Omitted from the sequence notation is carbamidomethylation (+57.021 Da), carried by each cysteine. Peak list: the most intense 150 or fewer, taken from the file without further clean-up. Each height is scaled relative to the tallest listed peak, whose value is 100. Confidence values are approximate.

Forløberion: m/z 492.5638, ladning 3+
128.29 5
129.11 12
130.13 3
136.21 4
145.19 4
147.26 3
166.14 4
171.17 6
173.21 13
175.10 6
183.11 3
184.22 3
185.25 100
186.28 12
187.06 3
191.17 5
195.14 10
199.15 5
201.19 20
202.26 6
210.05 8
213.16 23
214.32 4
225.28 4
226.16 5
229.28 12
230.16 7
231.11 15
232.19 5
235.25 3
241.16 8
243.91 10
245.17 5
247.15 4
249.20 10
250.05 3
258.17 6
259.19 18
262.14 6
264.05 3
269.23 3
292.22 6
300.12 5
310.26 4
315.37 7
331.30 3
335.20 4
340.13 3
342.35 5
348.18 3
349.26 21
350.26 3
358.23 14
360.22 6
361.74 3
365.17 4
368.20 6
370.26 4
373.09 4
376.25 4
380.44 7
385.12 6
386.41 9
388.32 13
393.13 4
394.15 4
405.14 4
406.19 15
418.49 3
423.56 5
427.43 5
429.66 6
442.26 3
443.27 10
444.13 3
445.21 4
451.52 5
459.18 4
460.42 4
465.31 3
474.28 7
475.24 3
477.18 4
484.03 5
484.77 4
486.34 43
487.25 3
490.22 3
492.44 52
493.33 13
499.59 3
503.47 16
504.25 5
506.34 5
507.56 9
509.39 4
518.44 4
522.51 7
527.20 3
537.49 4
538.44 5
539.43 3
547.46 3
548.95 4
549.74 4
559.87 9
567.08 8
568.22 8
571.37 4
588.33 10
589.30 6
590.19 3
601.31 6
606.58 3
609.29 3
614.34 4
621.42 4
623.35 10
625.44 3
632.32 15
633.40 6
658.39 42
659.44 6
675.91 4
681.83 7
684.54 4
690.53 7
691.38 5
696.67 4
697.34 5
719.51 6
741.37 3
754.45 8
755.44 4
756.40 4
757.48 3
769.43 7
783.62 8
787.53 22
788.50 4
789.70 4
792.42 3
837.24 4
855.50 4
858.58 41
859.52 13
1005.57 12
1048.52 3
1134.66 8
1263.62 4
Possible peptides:
- IVEEFAEGDHSSR (99%)
Mods: none
Formula: C62H94N18O24
Calculated monoisotopic mass: 1474.6688 Da
Precursor error: +0.5 ppm
Matched intensity: 36%
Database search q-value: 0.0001
Protein's organism: Deinococcus radiodurans
Order not fixed by the main ion series: I1-V2, S12-R13
Ions assigned: 262.14 = y2 +SR | 349.26 = y3 +S | 486.34 = y4 +H | 243.91 = y4^2 | 601.31 = y5 +D | 658.39 = y6 +G | 787.53 = y7 +E | 858.58 = y8 +A | 1005.57 = y9 +F | 503.47 = y9^2 | 1134.66 = y10 +E | 1263.62 = y11 +E | 632.32 = y11^2 | 213.16 = b2 +IV | 342.35 = b3 +E | 331.30 = y3-18 | 623.35 = y11-18^2 | 195.14 = b2-18 | 185.25 = a2 | 350.26 = y3 iso1 | 487.25 = y4 iso1 | 659.44 = y6 iso1 | 788.50 = y7 iso1 | 859.52 = y8 iso1

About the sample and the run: enzyme=trypsin. Spectra were acquired by HCD fragmentation. Fragment masses are of low resolution, good to about 0.5 m/z.